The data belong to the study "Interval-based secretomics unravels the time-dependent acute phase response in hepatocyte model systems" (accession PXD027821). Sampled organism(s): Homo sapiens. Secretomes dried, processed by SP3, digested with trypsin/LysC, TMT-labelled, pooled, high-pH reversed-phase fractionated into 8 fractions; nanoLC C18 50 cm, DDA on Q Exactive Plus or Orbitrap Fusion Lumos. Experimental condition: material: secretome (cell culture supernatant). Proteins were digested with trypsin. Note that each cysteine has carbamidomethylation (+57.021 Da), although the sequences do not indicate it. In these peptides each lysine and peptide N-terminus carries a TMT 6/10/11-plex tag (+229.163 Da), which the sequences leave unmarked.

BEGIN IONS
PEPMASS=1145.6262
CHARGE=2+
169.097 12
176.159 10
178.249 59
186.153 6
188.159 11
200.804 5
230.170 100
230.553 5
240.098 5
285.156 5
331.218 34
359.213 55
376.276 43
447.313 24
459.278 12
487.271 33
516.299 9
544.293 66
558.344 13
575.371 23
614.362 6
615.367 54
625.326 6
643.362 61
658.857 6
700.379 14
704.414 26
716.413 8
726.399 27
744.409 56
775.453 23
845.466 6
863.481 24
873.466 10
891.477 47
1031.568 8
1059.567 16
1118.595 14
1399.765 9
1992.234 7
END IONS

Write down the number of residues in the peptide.
Length: 18 residues.

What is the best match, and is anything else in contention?
EQGVTFPAIGSQAAEQAK
P(correct): 0.99

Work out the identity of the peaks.
internal PA = 169.097 | intact tag = 230.170 | internal QGV = 285.156 | a1 = 331.218 | b1 = 359.213 | y1 = 376.276 | y2 = 447.313 | a2 = 459.278 | b2 = 487.271 | a3 = 516.299 | b3 = 544.293 | y3-NH3 = 558.344 | y3 = 575.371 | a4 = 615.367 | b4 = 643.362 | y4 = 704.414 | a5 = 716.413 | b5-H2O = 726.399 | b5 = 744.409 | y5 = 775.453 | a6 = 863.481 | b6-H2O = 873.466 | b6 = 891.477 | a8 = 1031.568 | b8 = 1059.567 | y9 = 1118.595 | y12 = 1399.765